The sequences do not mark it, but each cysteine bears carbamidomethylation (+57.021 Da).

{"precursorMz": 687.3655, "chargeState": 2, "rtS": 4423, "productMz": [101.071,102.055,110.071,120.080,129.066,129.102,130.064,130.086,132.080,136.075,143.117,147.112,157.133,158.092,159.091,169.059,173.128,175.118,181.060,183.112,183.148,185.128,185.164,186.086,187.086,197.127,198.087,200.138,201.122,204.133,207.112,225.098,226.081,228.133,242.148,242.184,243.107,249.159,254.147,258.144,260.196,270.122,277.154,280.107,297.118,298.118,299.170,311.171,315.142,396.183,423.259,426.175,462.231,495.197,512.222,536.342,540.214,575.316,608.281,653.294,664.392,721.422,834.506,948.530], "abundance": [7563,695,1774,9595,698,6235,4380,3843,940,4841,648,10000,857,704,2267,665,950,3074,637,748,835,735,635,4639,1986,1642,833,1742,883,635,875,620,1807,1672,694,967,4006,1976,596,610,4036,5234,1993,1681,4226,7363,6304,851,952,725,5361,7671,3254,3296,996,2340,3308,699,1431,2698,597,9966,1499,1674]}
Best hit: [Gln->pyro-Glu]-QWQNIGQIYIK
Probability correct: 99%
Modified residues: cyclisation to pyroglutamate on the N-terminus
Formula: C65H96N16O17
Monoisotopic mass: 1372.7139 Da
Bonds covered: 8 of 10
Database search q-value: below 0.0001
From protein: Ribosomal protein (PTTT1_LOCUS25626, A0A8J9X2Z5)
Protein positions: 208-218
Species: Phaeodactylum tricornutum
Observed mass: 1372.716 Da
Ions assigned: 101.07: immonium Q | 129.10: y1-H2O | 130.09: y1-NH3 | 136.08: immonium Y | 147.11: y1 | 158.09: internal-GQ-CO | 159.09: immonium W | 186.09: internal-GQ | 200.14: internal-NI-CO | 228.13: internal-NI | 242.15: internal-QI | 242.18: y2-H2O | 243.11: internal-QN | 249.16: internal-IY-CO | 260.20: y2 | 270.12: a2 | 277.15: internal-IY | 280.11: b2-H2O | 298.12: b2 | 299.17: internal-IGQ | 315.14: internal-WQ | 423.26: y3 | 426.18: b3 | 462.23: internal-GQIY | 512.22: a4 | 536.34: y4 | 540.21: b4 | 721.42: y6 | 834.51: y7

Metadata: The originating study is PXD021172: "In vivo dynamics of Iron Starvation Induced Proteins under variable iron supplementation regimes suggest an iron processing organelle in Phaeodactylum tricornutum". The sample is from Phaeodactylum tricornutum. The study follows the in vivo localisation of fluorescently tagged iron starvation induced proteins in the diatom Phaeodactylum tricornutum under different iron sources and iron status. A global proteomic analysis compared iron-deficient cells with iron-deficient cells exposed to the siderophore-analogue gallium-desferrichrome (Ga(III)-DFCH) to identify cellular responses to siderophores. Protein digestion was performed with trypsin. Instrument for these spectra: Q Exactive Plus.